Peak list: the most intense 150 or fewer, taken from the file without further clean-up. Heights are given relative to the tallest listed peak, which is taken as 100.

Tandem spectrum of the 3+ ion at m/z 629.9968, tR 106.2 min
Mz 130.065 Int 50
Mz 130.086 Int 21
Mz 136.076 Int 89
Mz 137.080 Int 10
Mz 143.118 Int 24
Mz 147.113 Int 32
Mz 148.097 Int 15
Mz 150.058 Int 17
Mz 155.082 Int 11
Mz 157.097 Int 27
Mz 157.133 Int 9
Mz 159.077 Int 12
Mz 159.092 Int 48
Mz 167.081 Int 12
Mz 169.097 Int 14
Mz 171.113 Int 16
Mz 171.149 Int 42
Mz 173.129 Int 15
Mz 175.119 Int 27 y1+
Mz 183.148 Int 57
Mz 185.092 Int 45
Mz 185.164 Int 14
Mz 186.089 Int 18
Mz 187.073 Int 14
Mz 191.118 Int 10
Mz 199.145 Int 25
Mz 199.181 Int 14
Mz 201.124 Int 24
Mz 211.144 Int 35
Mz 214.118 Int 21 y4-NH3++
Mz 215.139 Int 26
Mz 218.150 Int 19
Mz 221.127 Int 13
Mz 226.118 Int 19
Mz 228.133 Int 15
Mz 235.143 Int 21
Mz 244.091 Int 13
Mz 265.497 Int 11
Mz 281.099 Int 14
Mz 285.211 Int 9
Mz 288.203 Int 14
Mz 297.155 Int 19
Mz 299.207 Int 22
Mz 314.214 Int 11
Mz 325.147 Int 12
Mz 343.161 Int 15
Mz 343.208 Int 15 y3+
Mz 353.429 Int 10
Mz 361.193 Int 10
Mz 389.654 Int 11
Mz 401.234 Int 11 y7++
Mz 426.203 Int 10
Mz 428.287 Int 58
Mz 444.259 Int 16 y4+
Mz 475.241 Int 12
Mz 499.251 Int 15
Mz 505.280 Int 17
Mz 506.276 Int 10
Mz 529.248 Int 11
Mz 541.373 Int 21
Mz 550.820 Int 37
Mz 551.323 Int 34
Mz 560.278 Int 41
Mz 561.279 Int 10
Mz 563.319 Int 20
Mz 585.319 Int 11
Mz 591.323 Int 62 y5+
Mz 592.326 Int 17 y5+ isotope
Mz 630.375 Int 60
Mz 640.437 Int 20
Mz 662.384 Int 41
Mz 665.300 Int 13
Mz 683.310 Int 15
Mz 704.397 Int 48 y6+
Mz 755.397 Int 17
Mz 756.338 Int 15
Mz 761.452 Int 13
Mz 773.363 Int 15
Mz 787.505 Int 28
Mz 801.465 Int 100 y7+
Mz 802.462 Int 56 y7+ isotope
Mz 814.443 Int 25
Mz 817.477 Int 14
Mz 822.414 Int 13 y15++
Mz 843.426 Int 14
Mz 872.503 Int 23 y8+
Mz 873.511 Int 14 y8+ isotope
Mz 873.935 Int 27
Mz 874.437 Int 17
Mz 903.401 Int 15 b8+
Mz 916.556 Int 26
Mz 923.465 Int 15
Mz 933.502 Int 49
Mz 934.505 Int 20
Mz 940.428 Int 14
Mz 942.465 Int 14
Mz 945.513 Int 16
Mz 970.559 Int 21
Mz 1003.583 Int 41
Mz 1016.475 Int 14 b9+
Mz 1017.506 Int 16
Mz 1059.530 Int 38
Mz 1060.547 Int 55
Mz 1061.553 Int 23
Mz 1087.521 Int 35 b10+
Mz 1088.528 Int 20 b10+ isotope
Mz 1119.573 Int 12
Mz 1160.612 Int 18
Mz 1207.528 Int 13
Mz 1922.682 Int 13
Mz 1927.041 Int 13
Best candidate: FPGRDNESLAPIFTPAR
Probability: 0.99
Mods: none
Mass error: +2.5 ppm
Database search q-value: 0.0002
Observed mass: 1886.969 Da
Order taken from the database: F1-P2, G3-S8, P15-A16

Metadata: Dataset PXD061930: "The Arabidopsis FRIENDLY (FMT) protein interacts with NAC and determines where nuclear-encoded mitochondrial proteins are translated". The analysed material came from Arabidopsis thaliana. Recorded for this sample: material: seedlings; time: 8 days growth, 6 h biotin labelling; medium: liquid medium; extract: streptavidin-purified biotinylated proteins, on-bead trypsin digest. Proteolysis was carried out with trypsin. Analysis was carried out on Q Exactive Plus.